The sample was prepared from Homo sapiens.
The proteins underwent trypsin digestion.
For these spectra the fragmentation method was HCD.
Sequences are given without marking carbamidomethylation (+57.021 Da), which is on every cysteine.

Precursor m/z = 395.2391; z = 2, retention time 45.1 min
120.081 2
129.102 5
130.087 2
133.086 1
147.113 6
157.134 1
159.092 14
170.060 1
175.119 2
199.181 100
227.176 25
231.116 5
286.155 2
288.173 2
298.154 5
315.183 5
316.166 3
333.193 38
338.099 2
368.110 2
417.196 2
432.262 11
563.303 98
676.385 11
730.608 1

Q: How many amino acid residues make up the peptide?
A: Peptide length = 6 residues.

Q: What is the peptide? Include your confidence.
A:
1. LIMVWK - high

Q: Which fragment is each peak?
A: a2 199.181, y4 563.303, y2 333.193, b2 227.176, imm. W 159.092, y3 432.262, y5 676.385, y1 147.113, int(MV) 231.116, y1-H2O 129.102, y2-H2O 315.183, y2-NH3 316.166, y1-NH3 130.087, int(MVW) 417.196, int(VW) 286.155

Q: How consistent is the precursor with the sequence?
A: +2.3 ppm, based on a calculated m/z of 395.2382.

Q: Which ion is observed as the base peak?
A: m/z 199.181 = a2; the first 2 residues (LI), charge 1+, minus CO.

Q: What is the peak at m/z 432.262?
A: The peak at m/z 432.262 belongs to y3, i.e. the last 3 residues (VWK), charge 1+.